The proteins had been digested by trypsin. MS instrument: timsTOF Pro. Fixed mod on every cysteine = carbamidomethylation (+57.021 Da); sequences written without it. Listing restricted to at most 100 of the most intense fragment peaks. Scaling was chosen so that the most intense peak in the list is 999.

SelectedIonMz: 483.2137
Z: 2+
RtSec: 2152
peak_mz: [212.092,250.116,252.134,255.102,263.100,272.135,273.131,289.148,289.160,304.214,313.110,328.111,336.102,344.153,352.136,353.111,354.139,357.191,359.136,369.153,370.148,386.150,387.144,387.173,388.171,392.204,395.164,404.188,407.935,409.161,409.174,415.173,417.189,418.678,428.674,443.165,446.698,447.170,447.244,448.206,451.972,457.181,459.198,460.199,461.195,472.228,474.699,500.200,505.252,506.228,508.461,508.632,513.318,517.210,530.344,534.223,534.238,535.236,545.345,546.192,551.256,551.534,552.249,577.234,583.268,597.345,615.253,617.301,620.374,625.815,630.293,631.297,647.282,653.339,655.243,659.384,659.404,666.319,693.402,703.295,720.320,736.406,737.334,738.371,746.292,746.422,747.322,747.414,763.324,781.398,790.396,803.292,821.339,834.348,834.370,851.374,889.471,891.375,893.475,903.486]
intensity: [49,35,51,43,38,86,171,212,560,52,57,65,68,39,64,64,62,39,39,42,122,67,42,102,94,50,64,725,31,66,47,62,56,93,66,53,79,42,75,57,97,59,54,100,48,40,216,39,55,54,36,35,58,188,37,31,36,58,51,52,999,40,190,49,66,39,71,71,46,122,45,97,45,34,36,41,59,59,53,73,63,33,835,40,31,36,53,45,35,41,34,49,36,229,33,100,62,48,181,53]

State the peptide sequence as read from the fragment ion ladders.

The precursor appears at m/z 483.2137 with charge 2+; its neutral mass is 964.413 Da.

y series | from C-terminus | start H2O + H+ (19.018):
y2 289.160: +270.142 = a gap that fits N + R (order open)
y3 404.188: +115.028 = D
y4 551.256: +147.068 = F
y5 737.334: +186.078 = W
y6 851.374: +114.040 = N
Last y ion to whole peptide (MH+): 114.05 = possibly N, or G + G

These steps get as far as [114.05]NWFD[270.142], leaving the gaps open.

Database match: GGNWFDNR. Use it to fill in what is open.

GG weighs 114.043, for the gap of 114.05.
NR weighs 270.144, for the gap of 270.142.
The whole peptide comes to 964.415 Da, against 964.413 measured.

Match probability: 99%
Fragment ions: 263.100 = internal-FD, 272.135 = y2-NH3, 289.160 = y2, 404.188 = y3, 415.173 = b4, 417.189 = y6-H2O(2+), 474.699 = parent-NH3(2+), 534.223 = y4-NH3, 551.256 = y4, 737.334 = y5, 834.348 = y6-NH3, 851.374 = y6, 891.375 = y7-NH3